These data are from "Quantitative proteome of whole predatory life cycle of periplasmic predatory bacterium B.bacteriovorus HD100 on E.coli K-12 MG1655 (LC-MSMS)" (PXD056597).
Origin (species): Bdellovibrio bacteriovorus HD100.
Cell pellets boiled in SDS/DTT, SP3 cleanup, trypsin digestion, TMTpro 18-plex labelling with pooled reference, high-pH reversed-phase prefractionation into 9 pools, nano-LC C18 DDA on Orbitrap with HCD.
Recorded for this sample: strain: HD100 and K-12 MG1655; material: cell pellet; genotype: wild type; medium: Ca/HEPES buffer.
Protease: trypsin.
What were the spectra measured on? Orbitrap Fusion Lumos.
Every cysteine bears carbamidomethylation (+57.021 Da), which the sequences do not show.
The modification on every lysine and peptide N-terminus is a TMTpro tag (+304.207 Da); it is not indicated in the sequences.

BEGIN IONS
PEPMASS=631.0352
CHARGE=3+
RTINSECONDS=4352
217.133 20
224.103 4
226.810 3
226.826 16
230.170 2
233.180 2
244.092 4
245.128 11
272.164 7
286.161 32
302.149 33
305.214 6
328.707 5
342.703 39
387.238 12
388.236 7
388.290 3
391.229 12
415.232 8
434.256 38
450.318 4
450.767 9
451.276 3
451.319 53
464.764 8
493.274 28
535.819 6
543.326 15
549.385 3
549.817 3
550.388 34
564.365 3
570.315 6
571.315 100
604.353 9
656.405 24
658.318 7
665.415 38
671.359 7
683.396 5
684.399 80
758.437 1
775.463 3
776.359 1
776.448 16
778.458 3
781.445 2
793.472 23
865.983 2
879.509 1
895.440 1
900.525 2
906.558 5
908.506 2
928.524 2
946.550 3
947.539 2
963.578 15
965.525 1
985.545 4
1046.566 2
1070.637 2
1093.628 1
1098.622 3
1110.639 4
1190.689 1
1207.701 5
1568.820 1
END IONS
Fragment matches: 451.319: y1 | 550.388: y2 | 665.415: y3 | 793.472: y4 | 906.558: y5 | 963.578: y6 | 1110.639: y7 | 1207.701: y8 | 604.353: y8++ | 434.256: b1 | 571.315: b2 | 286.161: b2++ | 684.399: b3 | 342.703: b3++ | 781.445: b4 | 391.229: b4++ | 928.524: b5 | 464.764: b5++ | 985.545: b6 | 493.274: b6++ | 1098.622: b7 | 549.817: b7++ | 671.359: b9++ | 775.463: y4-H2O | 776.448: y4-NH3 | 388.236: y4-H2O++ | 946.550: y6-NH3 | 1093.628: y7-NH3 | 656.405: a3 | 900.525: a5 | 1070.637: a7 | 217.133: PF-CO internal | 244.092: QD internal | 245.128: PF internal | 302.149: PFG internal | 415.232: LPFG internal | 658.318: PFGLQD internal | 305.214: whole tag
Peptide: EHLPFGLQDVK (0.99)
Chemical formula: C75[13C]14H141N17[15N]4O23; Calculated monoisotopic mass: 1890.0860 Da; Precursor mass error: -1.2 ppm; Explained intensity: 85%; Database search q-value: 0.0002; Precursor neutral mass: 1890.084 Da; Residues the ladder does not order: none